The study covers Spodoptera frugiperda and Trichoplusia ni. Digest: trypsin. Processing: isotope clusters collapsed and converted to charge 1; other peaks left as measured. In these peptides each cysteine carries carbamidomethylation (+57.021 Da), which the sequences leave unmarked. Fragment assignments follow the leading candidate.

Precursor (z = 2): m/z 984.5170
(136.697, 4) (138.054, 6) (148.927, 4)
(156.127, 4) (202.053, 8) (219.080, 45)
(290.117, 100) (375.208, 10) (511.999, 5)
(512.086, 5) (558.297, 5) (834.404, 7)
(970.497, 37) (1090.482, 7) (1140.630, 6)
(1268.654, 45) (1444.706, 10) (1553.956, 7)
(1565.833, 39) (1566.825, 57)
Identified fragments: 558.297 (y4) | 970.497 (y9) | 1268.654 (y13) | 1565.833 (y16) | 219.080 (b2) | 290.117 (b3) | 1566.825 (y16+i)
Peptide call: AM(+15.99)ALPTVGAAVGQVGAFYTK (prob. 90%)
Chemical formula: C89H142N22O26S | Bond coverage: 6 of 19 | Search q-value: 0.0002 | Species: Trichoplusia ni | Precursor neutral mass: 1967.019 Da